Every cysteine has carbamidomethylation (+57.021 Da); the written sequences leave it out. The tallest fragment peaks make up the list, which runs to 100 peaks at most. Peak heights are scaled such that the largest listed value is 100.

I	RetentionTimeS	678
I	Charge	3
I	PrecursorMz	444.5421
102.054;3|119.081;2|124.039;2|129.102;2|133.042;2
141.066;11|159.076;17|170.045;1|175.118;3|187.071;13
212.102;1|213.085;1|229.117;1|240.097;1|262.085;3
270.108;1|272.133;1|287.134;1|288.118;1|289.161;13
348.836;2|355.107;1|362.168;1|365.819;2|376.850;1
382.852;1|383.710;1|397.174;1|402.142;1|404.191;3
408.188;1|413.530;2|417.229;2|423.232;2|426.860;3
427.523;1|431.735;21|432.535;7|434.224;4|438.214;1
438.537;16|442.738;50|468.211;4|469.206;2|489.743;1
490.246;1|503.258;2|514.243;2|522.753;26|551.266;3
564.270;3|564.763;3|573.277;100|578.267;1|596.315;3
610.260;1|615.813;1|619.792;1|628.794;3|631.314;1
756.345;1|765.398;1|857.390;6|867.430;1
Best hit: GETCPRQVDNR (confidence 0.99)
Chemical formula: C51H86N20O20S
Peak assignments:
m/z 102.05: imm E
m/z 133.04: imm C(cam)
m/z 159.08: a2
m/z 175.12: y1
m/z 187.07: b2
m/z 262.09: internal-TC
m/z 270.11: b3-H2O
m/z 272.13: y2-NH3
m/z 288.12: b3
m/z 289.16: y2
m/z 348.84: y8+++
m/z 404.19: y3
m/z 434.22: y7-NH3++
m/z 438.54: parent-H2O+++
m/z 442.74: y7++
m/z 503.26: y4
m/z 514.24: y8-NH3++
m/z 522.75: y8++
m/z 564.27: y9-H2O++
m/z 564.76: y9-NH3++
m/z 573.28: y9++
m/z 596.32: internal-PRQVD
m/z 628.79: y10-H2O++
m/z 631.31: y5

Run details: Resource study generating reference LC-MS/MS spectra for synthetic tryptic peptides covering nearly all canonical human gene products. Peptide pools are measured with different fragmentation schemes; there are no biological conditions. Sample conditions: run type: standard. Fragmentation | HCD. Origin: chemical peptide synthesis.